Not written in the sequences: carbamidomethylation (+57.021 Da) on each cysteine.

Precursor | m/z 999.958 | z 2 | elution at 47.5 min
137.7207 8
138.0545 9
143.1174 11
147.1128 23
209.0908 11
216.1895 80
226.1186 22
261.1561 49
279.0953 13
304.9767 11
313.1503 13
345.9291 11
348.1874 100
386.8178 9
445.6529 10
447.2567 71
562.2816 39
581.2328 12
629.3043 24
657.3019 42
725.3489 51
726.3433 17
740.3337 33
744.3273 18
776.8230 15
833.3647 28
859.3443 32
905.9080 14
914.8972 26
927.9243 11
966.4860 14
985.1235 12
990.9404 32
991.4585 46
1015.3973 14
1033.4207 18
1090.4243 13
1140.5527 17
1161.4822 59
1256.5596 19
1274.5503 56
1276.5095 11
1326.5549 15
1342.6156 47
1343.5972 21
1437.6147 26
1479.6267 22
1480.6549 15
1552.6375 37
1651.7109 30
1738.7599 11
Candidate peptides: {"GLYGEHSDSSGAIYDVSNK": 0.99}
PTMs: none
Chemical formula: C85H127N23O33
Theoretical neutral mass: 1997.8967 Da
Intensity explained: 77%
Cleavages seen: 15 of 18
Measured neutral mass: 1997.901 Da
Fragment assignments: 147.1128 y1; 261.1561 y2; 348.1874 y3; 447.2567 y4; 562.2816 y5; 725.3489 y6; 966.4860 y9; 1140.5527 y11; 1342.6156 y13; 740.3337 y14^2; 833.3647 y16^2; 914.8972 y17^2; 657.3019 b6; 744.3273 b7; 859.3443 b8; 1033.4207 b10; 1090.4243 b11; 1161.4822 b12; 581.2328 b12^2; 1274.5503 b13; 1437.6147 b14; 1552.6375 b15; 776.8230 b15^2; 1651.7109 b16; 1738.7599 b17; 905.9080 y17-H2O^2; 1015.3973 b10-H2O; 1256.5596 b13-H2O; 143.1174 a2; 629.3043 a6; 990.9404 precursor-H2O^2; 991.4585 precursor-NH3^2; 279.0953 int(YD)

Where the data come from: Proteins were subjected to digestion with trypsin. Setup: Q Exactive HF-X, HCD.